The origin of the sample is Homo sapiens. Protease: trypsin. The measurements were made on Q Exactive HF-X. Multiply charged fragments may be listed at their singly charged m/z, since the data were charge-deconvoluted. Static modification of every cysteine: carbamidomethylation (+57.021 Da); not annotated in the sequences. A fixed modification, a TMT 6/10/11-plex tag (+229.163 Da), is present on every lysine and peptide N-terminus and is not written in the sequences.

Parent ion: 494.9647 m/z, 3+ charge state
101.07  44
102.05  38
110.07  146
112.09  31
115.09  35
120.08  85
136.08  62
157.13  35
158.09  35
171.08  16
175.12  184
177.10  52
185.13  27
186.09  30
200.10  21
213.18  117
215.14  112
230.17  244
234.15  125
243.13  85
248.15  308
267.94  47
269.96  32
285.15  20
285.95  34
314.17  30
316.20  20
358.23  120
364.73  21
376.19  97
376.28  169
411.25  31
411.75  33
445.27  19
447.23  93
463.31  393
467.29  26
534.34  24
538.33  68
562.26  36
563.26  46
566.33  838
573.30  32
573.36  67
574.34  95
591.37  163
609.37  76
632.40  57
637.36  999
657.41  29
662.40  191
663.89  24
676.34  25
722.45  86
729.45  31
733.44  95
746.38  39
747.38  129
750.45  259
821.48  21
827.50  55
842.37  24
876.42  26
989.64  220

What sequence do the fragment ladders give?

Taking the precursor at m/z 494.9647 with its charge of 3+, we get a neutral mass of 1481.872 Da.

y fragments, read from the C-terminus, starting with one water and one proton (19.018):
y1 376.28: +357.26 = K(+229.16)
y2 463.31: +87.03 = S
y3 591.37: +128.06 = Q
y4 662.40: +71.03 = A
y5 733.44: +71.04 = A
From: last y ion; to: whole peptide (MH+); difference: 749.44 = an unresolved gap

Reading from the N-terminal end, the b series starts at a proton (1.007):
b1 358.23: +357.22 = Q with the terminal +229.16
b3 566.33: +208.10 = a mass that would fit A + H
b4 637.36: +71.03 = A
b5 750.45: +113.09 = L/I
b6 821.48: +71.03 = A

What the steps support is Q[gap 208.10]ALAAQSK; they leave the rest open. Each L may be isoleucine.

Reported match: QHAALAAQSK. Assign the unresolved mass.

HA accounts for the 208.10 gap (calc. 208.096).
Calculated mass 1481.872 Da; observed 1481.872 Da.

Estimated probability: 0.99
Fragment ions:
| m/z | ion |
|---|---|
| 101.07 | imm Q |
| 110.07 | imm H |
| 157.13 | AL-CO internal |
| 185.13 | AL internal |
| 200.10 | AQ internal |
| 230.17 | intact tag |
| 248.15 | b(2)(2+) |
| 358.23 | b(1) |
| 376.28 | y(1) |
| 411.25 | b(6)(2+) |
| 411.75 | b(6)(2+) M+1 |
| 463.31 | y(2) |
| 467.29 | a(2) |
| 538.33 | a(3) |
| 566.33 | b(3) |
| 573.36 | y(3)-H2O |
| 574.34 | y(3)-NH3 |
| 591.37 | y(3) |
| 609.37 | a(4) |
| 637.36 | b(4) |
| 662.40 | y(4) |
| 722.45 | a(5) |
| 733.44 | y(5) |
| 750.45 | b(5) |
| 821.48 | b(6) |